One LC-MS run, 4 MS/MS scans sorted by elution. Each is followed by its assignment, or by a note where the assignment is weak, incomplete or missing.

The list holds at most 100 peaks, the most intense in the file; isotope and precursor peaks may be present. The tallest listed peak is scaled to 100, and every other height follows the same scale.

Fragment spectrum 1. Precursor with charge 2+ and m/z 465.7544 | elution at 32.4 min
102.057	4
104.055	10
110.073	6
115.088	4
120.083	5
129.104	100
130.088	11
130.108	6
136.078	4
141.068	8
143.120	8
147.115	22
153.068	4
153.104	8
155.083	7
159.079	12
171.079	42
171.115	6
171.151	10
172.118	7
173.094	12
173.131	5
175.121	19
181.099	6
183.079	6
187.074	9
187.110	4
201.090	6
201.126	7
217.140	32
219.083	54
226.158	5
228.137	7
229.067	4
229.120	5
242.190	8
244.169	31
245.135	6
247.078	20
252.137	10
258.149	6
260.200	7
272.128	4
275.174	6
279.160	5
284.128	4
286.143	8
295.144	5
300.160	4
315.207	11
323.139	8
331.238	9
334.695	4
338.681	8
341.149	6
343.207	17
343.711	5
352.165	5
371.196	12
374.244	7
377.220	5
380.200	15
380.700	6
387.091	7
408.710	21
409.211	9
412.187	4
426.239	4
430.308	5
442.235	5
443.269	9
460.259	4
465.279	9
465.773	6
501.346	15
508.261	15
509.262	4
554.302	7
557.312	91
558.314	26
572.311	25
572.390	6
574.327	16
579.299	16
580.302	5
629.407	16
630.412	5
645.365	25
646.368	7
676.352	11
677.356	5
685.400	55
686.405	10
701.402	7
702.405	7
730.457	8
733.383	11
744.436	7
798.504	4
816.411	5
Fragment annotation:
147.115: y1
275.174: y2
374.244: y3
574.327: y5
645.365: y6
744.436: y7
187.074: b2
286.143: b3
129.104: y1-H2O
130.088: y1-NH3
159.079: a2
258.149: a3
102.057: immonium E
130.108: y1-H2O 13C
646.368: y6 13C
Assignment: ADVAAEVQK (90%)
Chemical formula: C39H67N11O15 | Calculated mass: 929.4818 Da | Mass error: +13.4 ppm | Observed mass: 929.494 Da

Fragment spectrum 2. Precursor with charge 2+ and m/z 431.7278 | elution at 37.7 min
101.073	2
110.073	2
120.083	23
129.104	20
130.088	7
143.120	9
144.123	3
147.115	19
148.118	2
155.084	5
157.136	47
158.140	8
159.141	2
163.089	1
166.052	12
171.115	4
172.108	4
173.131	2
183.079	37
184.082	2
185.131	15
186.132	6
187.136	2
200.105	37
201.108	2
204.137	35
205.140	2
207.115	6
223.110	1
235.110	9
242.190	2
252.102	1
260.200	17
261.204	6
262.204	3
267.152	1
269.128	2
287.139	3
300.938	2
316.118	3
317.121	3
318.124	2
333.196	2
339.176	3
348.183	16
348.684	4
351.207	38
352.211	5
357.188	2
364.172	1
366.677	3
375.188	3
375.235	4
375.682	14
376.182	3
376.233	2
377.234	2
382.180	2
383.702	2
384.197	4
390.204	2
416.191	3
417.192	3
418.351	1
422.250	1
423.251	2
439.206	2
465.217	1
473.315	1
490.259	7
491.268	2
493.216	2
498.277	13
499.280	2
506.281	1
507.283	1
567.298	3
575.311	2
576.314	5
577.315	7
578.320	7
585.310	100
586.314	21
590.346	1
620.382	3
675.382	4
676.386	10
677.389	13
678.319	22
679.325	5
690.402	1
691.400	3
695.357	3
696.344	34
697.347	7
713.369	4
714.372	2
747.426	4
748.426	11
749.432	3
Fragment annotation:
147.115: y1
260.200: y2
490.259: y4
678.319: y6
185.131: b2
129.104: y1-H2O
130.088: y1-NH3
242.190: y2-H2O
157.136: a2
148.118: y1 13C
158.140: a2 13C
159.141: a2 13C2
261.204: y2 13C
679.325: y6 13C
Assignment: AIGMN[+0.9840]DLK (99%)
Chemical formula: C36H63N9O13S | Calculated mass: 861.4266 Da | Mass error: +16.7 ppm | Observed mass: 861.441 Da

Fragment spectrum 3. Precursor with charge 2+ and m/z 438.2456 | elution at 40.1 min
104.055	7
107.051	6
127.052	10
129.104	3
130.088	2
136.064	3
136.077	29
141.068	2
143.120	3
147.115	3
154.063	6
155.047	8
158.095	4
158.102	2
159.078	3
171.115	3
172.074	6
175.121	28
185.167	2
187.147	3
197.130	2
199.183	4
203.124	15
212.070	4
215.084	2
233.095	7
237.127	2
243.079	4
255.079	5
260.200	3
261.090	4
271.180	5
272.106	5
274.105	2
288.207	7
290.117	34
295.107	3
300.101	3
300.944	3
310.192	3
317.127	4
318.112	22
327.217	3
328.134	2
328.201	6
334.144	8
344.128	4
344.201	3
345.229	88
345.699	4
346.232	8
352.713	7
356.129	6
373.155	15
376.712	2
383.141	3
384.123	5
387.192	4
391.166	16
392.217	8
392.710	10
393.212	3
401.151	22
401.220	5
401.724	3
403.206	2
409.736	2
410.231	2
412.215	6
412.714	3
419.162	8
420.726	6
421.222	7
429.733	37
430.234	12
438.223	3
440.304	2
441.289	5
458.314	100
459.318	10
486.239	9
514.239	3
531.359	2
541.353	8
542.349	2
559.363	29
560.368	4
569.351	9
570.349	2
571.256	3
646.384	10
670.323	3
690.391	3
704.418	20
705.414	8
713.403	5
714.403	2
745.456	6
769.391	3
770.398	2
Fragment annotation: no ion series assigned
Assignment: none found
Observed mass: 874.477 Da

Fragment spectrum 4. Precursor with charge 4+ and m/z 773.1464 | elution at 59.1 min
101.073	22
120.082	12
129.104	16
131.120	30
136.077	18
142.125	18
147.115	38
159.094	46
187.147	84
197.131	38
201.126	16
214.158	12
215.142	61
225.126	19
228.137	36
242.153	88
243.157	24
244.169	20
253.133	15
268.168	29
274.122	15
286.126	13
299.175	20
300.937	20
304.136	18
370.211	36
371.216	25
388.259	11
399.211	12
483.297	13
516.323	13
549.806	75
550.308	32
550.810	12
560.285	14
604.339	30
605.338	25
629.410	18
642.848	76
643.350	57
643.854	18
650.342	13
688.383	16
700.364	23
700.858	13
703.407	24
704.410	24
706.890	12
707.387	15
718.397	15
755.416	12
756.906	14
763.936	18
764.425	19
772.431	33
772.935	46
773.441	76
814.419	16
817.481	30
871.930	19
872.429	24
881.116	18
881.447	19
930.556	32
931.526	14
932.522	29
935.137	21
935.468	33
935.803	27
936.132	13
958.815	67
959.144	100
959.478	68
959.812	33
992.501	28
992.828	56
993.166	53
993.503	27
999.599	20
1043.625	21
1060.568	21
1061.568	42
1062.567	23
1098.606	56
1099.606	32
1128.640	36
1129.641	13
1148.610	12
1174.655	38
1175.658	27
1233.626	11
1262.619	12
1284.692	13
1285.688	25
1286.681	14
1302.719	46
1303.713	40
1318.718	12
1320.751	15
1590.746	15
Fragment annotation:
560.285: y4
688.383: y5
1098.606: y9
549.806: y9^2
1284.692: y10
642.848: y10^2
700.364: y11^2
756.906: y12^2
814.419: y13^2
871.930: y14^2
935.137: y23^3
958.815: y24^3
992.501: y25^3
215.142: b2
1233.626: b11
197.131: b2-H2O
268.168: b3-H2O
187.147: a2
101.073: immonium Q
136.077: immonium Y
159.094: immonium W
550.308: y9^2 13C
550.810: y9^2 13C2
643.350: y10^2 13C
643.854: y10^2 13C2
872.429: y14^2 13C
935.468: y23^3 13C
935.803: y23^3 13C2
936.132: y23^3 13C3
959.144: y24^3 13C
959.478: y24^3 13C2
959.812: y24^3 13C3
992.828: y25^3 13C
993.166: y25^3 13C2
993.503: y25^3 13C3
1099.606: y9 13C
1285.688: y10 13C
1286.681: y10 13C2
Assignment: ITAYADRLVDDLDDLDWPEAIKEQQR picked at isotope +1 (99%)
Chemical formula: C135H210N36O47 | Calculated mass: 3087.5149 Da | Observed mass: 3088.556 Da (M+1 peak)

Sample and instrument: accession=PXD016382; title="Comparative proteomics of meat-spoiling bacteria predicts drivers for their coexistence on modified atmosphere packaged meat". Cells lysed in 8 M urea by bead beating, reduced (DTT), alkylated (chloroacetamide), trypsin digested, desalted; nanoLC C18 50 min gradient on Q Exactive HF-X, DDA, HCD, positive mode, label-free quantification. Experimental condition: material: bacterial cells; medium: meat simulation medium; time: exponential growth phase. Protease for the digest: trypsin. Instrument = Q Exactive HF-X; fragmentation = HCD.